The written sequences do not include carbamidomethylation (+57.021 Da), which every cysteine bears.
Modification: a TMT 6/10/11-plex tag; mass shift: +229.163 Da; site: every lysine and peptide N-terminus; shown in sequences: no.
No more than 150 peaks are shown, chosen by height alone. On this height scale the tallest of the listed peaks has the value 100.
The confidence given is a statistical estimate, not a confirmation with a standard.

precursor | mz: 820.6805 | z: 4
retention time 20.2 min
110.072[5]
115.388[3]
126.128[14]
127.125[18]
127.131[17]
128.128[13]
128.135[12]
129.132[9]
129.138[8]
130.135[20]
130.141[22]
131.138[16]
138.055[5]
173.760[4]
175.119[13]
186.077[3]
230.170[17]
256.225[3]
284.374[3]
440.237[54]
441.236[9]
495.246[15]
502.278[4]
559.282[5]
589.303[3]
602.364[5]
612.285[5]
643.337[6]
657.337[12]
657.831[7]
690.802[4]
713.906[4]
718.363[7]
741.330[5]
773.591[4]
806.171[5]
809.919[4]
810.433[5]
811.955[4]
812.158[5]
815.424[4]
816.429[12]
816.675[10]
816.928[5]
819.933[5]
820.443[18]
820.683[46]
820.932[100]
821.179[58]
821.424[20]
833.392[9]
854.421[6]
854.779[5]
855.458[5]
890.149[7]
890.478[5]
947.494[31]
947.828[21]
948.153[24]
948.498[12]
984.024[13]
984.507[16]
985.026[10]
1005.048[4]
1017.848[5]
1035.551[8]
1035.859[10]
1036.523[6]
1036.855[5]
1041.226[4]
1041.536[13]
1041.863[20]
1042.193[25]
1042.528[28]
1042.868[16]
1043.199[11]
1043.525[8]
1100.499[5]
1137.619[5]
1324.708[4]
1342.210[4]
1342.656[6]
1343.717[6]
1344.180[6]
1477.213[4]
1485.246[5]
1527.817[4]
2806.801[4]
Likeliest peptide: SGQSEDRQPVPGQQMTLKIEGDHGAR
ID confidence: 90%
Close rivals: -
Modified residues: only the fixed ones | Monoisotopic mass: 3278.6832 Da | Precursor mass error: +3.0 ppm | Share of listed intensity explained: 63% | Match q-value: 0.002 | Protein: Complement C3 (C3, P01024) | Species: Homo sapiens | Order not shown by the fragments: S1-Q3, P9-V10, P11-K18, G21-D22, H23-A25
Labelled peaks:
110.072 → H immonium
126.128 → reporter
127.125 → reporter
127.131 → reporter
128.128 → reporter
128.135 → reporter
129.132 → reporter
129.138 → reporter
130.135 → reporter
130.141 → reporter
131.138 → reporter
175.119 → y1
230.170 → cleaved tag
440.237 → y4
441.236 → y4 13C
495.246 → b7++
502.278 → b3
559.282 → b8++
589.303 → b4
612.285 → y6
657.337 → b10++
718.363 → b5
741.330 → y7
816.429 → y20+++
820.683 → precursor++++
820.932 → precursor++++ 13C
821.179 → precursor++++ 13C2
821.424 → precursor++++ 13C3
833.392 → b6
854.421 → y8
854.779 → y21+++
890.149 → b20+++
890.478 → b20+++ 13C
947.494 → b22+++
947.828 → b22+++ 13C
984.024 → y16++
1035.859 → b25+++
1100.499 → b8-NH3
1137.619 → y19-NH3++

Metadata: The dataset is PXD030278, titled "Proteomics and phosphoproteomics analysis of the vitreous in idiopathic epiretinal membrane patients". Source organism: Homo sapiens. Experimental condition: material: vitreous humor. The peptides come from proteins digested with trypsin. Fragmentation: HCD; instrument: Orbitrap Exploris 480.